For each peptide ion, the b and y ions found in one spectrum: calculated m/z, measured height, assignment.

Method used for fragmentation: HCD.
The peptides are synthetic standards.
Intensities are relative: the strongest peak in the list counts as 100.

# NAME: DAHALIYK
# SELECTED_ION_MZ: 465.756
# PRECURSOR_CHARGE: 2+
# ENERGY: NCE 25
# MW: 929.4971
idx	m/z (Th)	Relative	Annotation
1	147.113	23	y1
2	187.071	3	b2
3	310.176	21	y2
4	324.130	20	b3
5	372.724	100	y6++
6	395.167	13	b4
7	408.242	25	y7++
8	423.260	5	y3
9	508.251	23	b5
10	536.344	8	y4
11	607.381	26	y5
12	621.336	25	b6
13	744.440	8	y6
14	784.399	8	b7

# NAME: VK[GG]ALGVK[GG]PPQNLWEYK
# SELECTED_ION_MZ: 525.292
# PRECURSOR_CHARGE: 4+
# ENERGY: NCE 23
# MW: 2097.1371
idx	m/z (Th)	Relative	Annotation
1	147.113	7	y1
2	310.176	11	y2
3	313.153	3	y4++
4	341.716	3	b6++
5	342.214	8	b2
6	369.695	4	y5++
7	413.251	8	b3
8	416.247	5	b10+++
9	439.219	8	y3
10	454.261	7	b11+++
11	462.785	47	b7++
12	491.956	3	b12+++
13	505.937	4	y11+++
14	511.311	8	b8++
15	524.944	100	y12+++
16	526.335	11	b4
17	539.272	6	y8++
18	559.838	6	b9++
19	583.356	29	b5
20	587.798	74	y9++
21	623.867	23	b10++
22	625.298	90	y4
23	680.888	62	b11++
24	682.425	31	b6
25	708.867	71	y10++
26	737.430	12	b12++
27	738.382	15	y5
28	786.912	8	y12++
29	852.425	38	y6
30	924.562	6	b7
31	1174.589	5	y9

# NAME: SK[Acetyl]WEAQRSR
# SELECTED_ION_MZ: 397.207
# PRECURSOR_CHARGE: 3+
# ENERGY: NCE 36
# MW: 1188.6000
idx	m/z (Th)	Relative	Annotation
1	175.119	14	y1
2	258.145	11	b2
3	262.151	10	y2
4	273.659	3	y4++
5	309.178	36	y5++
6	373.699	29	y6++
7	418.252	1	y3
8	444.224	2	b3
9	466.738	100	y7++
10	546.311	2	y4
11	551.791	11	y8++
12	617.348	7	y5
13	746.390	6	y6

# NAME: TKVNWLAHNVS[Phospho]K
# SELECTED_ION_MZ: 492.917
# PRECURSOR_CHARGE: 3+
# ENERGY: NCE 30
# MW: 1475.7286
idx	m/z (Th)	Relative	Annotation
1	147.113	34	y1
2	230.150	100	b2
3	329.218	34	b3
4	371.716	7	b6++
5	443.261	19	b4
6	475.764	16	b8++
7	532.785	14	b9++
8	582.320	6	b10++
9	629.341	73	b5
10	742.425	18	b6
11	813.462	16	b7

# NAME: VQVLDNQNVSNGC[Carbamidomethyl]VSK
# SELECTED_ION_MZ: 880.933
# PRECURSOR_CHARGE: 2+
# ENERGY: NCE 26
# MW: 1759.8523
idx	m/z (Th)	Relative	Annotation
1	147.113	5	y1
2	228.134	100	b2
3	234.145	25	y2
4	327.203	70	b3
5	333.213	11	y3
6	440.287	13	b4
7	493.244	7	y4
8	550.265	21	y5
9	555.314	10	b5
10	661.294	2	y12++
11	664.308	17	y6
12	669.357	7	b6
13	717.836	8	y13++
14	751.340	75	y7
15	767.370	27	y14++
16	797.415	10	b7
17	831.399	6	y15++
18	850.409	20	y8
19	911.458	6	b8
20	964.452	35	y9
21	1010.527	18	b9
22	1092.510	14	y10
23	1097.559	2	b10
24	1206.553	27	y11
25	1211.601	2	b11
26	1321.580	45	y12
27	1434.664	35	y13
28	1527.722	2	b14
29	1533.733	17	y14

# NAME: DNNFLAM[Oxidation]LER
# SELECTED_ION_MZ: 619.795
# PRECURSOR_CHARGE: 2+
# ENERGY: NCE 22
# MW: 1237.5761
idx	m/z (Th)	Relative	Annotation
1	175.119	12	y1
2	230.077	31	b2
3	304.162	13	y2
4	344.120	32	b3
5	417.246	12	y3
6	448.239	2	y7++
7	491.188	42	b4
8	505.260	16	y8++
9	562.282	3	y9++
10	564.281	26	y4
11	604.273	15	b5
12	635.318	100	y5
13	675.310	4	b6
14	748.402	85	y6
15	822.345	2	b7
16	895.471	28	y7
17	935.429	1	b8
18	1009.514	12	y8
19	1064.472	2	b9

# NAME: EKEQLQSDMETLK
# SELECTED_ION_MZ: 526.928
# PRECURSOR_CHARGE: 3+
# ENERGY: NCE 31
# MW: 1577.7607
idx	m/z (Th)	Relative	Annotation
1	147.113	14	y1
2	258.145	3	b2
3	260.197	8	y2
4	311.167	1	y5++
5	361.245	17	y3
6	368.681	1	y6++
7	387.187	2	b3
8	476.226	2	y8++
9	490.287	22	y4
10	515.246	13	b4
11	621.328	36	y5
12	628.330	9	b5
13	736.355	36	y6
14	823.387	100	y7
15	951.445	14	y8

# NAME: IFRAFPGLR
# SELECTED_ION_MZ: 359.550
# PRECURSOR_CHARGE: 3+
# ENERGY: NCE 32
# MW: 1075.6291
idx	m/z (Th)	Relative	Annotation
1	175.119	44	y1
2	221.642	19	y4++
3	244.653	2	b4++
4	261.160	4	b2
5	288.203	8	y2
6	345.224	57	y3
7	408.746	10	y7++
8	417.261	23	b3
9	442.277	100	y4
10	482.280	99	y8++
11	488.298	13	b4
12	589.346	7	y5
13	635.366	14	b5
14	660.383	22	y6
15	789.441	4	b7

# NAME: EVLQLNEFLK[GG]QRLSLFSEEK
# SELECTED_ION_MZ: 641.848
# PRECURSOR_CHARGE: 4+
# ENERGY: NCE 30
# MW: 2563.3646
idx	m/z (Th)	Relative	Annotation
1	147.113	10	y1
2	229.118	29	b2
3	276.155	22	y2
4	320.153	3	y5++
5	342.202	3	b3
6	405.198	3	y3
7	470.261	5	b4
8	492.230	14	y4
9	493.604	9	y11+++
10	531.298	13	y12+++
11	554.803	14	y9++
12	580.321	15	y13+++
13	583.345	2	b5
14	618.833	54	y10++
15	623.335	5	y14+++
16	639.298	18	y5
17	661.350	22	y15+++
18	697.388	3	b6
19	699.044	40	y16+++
20	739.902	96	y11++
21	741.730	20	y17+++
22	752.383	8	y6
23	779.425	23	y18+++
24	796.444	100	y12++
25	826.430	4	b7
26	839.415	9	y7
27	869.978	92	y13++
28	934.499	54	y14++
29	952.499	7	y8
30	973.499	3	b8
31	991.521	70	y15++
32	1048.063	62	y16++
33	1112.092	4	y17++

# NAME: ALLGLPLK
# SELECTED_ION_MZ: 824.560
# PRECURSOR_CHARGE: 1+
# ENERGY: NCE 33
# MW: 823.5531
idx	m/z (Th)	Relative	Annotation
1	147.113	11	y1
2	185.128	5	b2
3	260.197	7	y2
4	298.213	3	b3
5	355.234	34	b4
6	357.250	100	y3
7	468.318	6	b5
8	470.334	6	y4
9	527.355	9	y5
10	565.371	4	b6
11	640.439	6	y6
12	678.455	1	b7
13	753.523	1	y7

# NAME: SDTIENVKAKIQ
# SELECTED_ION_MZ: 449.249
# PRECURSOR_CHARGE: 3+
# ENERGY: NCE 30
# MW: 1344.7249
idx	m/z (Th)	Relative	Annotation
1	147.076	67	y1
2	203.066	76	b2
3	260.160	26	y2
4	294.197	4	y5++
5	304.114	13	b3
6	343.732	3	y6++
7	388.255	14	y3
8	400.753	28	y7++
9	459.293	34	y4
10	465.274	100	y8++
11	521.816	71	y9++
12	572.340	96	y10++
13	587.388	44	y5
14	600.335	2	b11++
15	629.854	27	y11++
16	686.456	14	y6
17	800.499	20	y7
18	929.541	27	y8
19	1042.625	2	y9

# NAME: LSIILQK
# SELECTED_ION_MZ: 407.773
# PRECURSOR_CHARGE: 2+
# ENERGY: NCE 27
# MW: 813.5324
idx	m/z (Th)	Relative	Annotation
1	147.113	11	y1
2	201.123	36	b2
3	275.171	20	y2
4	307.715	4	y5++
5	314.207	14	b3
6	388.255	40	y3
7	427.292	7	b4
8	501.340	45	y4
9	614.424	70	y5
10	701.456	100	y6

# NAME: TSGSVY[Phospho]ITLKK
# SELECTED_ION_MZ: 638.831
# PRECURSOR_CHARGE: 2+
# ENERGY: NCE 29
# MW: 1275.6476
idx	m/z (Th)	Relative	Annotation
1	147.113	24	y1
2	189.087	34	b2
3	246.108	5	b3
4	275.208	13	y2
5	333.140	12	b4
6	388.292	11	y3
7	423.230	1	y6++
8	432.209	5	b5
9	472.764	9	y7++
10	489.340	19	y4
11	516.280	27	y8++
12	544.791	100	y9++
13	588.307	63	y10++
14	602.424	17	y5
15	675.239	6	b6
16	845.453	67	y6
17	944.522	32	y7
18	1031.554	23	y8
19	1088.575	67	y9
20	1175.607	9	y10